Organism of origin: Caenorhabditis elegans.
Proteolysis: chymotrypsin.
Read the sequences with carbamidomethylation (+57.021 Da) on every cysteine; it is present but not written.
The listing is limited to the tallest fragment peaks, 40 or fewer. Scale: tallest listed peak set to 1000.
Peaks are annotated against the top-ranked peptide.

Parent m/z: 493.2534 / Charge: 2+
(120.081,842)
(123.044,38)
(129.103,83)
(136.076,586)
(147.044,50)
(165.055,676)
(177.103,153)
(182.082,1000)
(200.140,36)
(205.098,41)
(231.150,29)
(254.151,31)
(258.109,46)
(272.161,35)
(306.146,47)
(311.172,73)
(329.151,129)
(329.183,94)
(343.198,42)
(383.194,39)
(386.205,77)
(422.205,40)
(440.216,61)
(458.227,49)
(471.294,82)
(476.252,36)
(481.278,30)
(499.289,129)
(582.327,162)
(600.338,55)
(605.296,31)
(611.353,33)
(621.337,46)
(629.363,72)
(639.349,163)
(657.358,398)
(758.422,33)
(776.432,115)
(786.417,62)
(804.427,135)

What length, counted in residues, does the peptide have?
Length: 9 residues.

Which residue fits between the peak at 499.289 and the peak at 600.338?
The residue mass of threonine (T) is 101.048, which matches the gap of 101.049.

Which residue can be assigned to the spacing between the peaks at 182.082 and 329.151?
Delta = 147.069; match: phenylalanine (F) (residue mass 147.068).

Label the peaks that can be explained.
y1+ +Y 182.082
y2+ +F 329.151
b2+ +KA 200.140
b3+ +E 329.183
b4+ +G 386.205
b5+ +L 499.289
b6+ +T 600.338
b7+ +G 657.358
b8+ +F 804.427
b3-H2O+ 311.172
b5-H2O+ 481.278
b6-H2O+ 582.327
b7-H2O+ 639.349
b8-H2O+ 786.417
a5+ 471.294
a7+ 629.363
a8+ 776.432
int(GF-CO) 177.103
int(GF) 205.098
int(GLT-H2O) 254.151
int(AEG) 258.109
int(GLT) 272.161
int(TGF) 306.146
imm. F 120.081
imm. Y 136.076

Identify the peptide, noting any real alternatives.
KAEGLTGFY
Assignment confidence: very strong, 99%

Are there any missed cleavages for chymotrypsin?
Missed cleavages: 2; C-terminal to L5 and F8.

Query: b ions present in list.
b2, b3, b4, b5, b6, b7 and b8.

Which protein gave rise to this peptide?
Phosphate carrier protein, mitochondrial (F01G4.6, P40614), residues 187 to 195 (shared; other genes: 1).

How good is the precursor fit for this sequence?
The computed m/z is 493.2531; the error is therefore +0.6 ppm.